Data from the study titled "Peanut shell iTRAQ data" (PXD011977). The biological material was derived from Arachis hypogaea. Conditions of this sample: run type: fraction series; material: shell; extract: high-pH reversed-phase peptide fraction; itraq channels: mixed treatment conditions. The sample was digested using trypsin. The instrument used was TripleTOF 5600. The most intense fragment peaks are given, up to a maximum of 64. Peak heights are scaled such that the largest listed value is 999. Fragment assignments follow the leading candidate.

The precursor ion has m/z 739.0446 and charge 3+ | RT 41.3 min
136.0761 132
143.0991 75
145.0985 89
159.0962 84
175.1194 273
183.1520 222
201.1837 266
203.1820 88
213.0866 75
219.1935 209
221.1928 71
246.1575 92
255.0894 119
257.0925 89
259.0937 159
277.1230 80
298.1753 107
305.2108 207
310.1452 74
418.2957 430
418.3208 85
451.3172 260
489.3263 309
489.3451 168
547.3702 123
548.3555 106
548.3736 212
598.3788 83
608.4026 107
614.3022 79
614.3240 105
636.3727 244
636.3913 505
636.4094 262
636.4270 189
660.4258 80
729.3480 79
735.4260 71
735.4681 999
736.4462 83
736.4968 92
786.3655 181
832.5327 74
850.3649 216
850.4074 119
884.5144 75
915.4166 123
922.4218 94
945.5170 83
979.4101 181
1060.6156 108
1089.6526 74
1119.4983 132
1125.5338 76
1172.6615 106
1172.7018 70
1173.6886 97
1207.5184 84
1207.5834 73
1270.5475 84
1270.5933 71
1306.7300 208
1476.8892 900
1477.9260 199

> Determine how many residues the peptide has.
17 residues in total.

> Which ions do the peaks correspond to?
b4 735.4681
b1 418.2957
b2 489.3263
y1 175.1194
b3 636.4094
y7 850.3649
tag ion 305.2108
y8 979.4101
y10-CH4SO 1119.4983
y8-CH4SO 915.4166
a3 608.4026
int(PIS) 298.1753
y5-CH4SO 614.3240
y11 1270.5475
y6-CH4SO 729.3480
b5 832.5327
b8 1089.6526

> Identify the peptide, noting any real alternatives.
[iTRAQ8plex]-IAFVPISGFEGDNM[Oxidation]IER
Confidence: 99%

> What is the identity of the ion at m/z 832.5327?
The signal at m/z 832.5327 is annotated b5: the first 5 residues (IAFVP), charge 1+.